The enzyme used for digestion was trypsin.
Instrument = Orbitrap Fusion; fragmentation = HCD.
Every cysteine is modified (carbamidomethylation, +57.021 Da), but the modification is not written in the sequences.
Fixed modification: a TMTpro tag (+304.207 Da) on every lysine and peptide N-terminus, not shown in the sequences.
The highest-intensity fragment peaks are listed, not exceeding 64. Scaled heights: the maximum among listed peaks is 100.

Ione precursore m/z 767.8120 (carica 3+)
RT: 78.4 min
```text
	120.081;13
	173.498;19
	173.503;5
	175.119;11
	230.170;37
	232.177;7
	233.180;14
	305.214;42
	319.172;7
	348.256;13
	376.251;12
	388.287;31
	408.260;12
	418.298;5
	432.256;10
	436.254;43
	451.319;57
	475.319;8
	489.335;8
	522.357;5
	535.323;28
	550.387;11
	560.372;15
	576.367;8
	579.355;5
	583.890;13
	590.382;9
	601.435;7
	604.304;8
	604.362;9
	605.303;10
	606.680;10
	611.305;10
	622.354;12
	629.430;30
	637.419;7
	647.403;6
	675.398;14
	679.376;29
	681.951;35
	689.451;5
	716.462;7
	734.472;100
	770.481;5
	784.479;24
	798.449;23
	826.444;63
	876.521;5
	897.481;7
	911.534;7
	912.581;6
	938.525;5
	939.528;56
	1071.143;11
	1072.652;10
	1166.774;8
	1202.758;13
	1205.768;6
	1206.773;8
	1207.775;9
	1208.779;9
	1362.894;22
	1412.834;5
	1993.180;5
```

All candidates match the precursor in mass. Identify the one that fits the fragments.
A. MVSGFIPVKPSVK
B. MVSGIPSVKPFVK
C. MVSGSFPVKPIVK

The peptide is MVSGFIPVKPSVK (A). For the b and y ions, the match counts are 16 for A, 7 for B and 7 for C.

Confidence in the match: near certain
Fragment matches: immonium F = 120.081; tag ion = 305.214; a1 = 408.260; b1 = 436.254; y1 = 451.319; b2 = 535.323; y2 = 550.387; y5 2+ = 583.890; b3 = 622.354; internal PVK = 629.430; y3 = 637.419; b4 = 679.376; y7 2+ = 681.951; y4-H2O = 716.462; y4 = 734.472; b9 2+ = 784.479; a5 = 798.449; b5 = 826.444; b11 2+ = 876.521; a6 = 911.534; internal PVKPSV = 912.581; b6 = 939.528; y5 = 1166.774; y7 = 1362.894